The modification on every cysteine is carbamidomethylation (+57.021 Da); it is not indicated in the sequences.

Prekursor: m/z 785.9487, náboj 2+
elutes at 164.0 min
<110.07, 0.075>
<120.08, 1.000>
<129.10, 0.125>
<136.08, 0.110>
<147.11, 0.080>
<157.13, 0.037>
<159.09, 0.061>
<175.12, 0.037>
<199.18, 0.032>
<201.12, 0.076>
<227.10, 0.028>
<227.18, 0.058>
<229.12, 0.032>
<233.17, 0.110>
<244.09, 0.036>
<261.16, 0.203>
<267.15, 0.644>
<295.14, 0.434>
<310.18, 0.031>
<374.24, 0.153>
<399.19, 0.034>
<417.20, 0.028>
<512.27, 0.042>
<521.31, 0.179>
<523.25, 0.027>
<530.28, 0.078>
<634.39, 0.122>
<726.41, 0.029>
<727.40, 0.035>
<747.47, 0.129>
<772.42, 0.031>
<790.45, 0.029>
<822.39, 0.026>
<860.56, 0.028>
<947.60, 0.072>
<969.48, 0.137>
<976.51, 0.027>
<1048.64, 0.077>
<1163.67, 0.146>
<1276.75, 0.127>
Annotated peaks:
  147.11 y1
  261.16 y2
  374.24 y3
  521.31 y4
  634.39 y5
  747.47 y6
  860.56 y7
  947.60 y8
  1048.64 y9
  1163.67 y10
  1276.75 y11
  295.14 b2
  523.25 b4
  129.10 y1-H2O
  267.15 a2
  199.18 internal-II-CO
  201.12 internal-SI
  227.18 internal-II
  229.12 internal-ID
  417.20 internal-IDTS
  120.08 F immonium
Candidate: FFIDTSIILFLNK - 0.99
Molecular formula: C78H119N15O19; Mass error: +1.4 ppm; Matched intensity: 79%; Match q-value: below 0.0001; Protein: Guanine nucleotide-binding protein G(o) subunit alpha (Gnao1, P18872); Position in protein: 259-271; Order not fixed by the main ion series: none

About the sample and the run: The specimen is from Mus musculus. Whole brain lysed in RIPA, reduced, alkylated, chloroform/methanol precipitated, LysC/trypsin digested, C18 desalted; nanoLC (nanoACQUITY C18, 180 min gradient) on Q Exactive Plus, data-dependent top-20 HCD, label-free quantification. Sample conditions: material: whole brain; genotype: microglia-specific Grb2 knockout (Cx3cr1-Cre Grb2 fl/fl); health: hydrocephalus. Digestion was done with trypsin. The spectra come from Q Exactive Plus, and fragmentation was by HCD.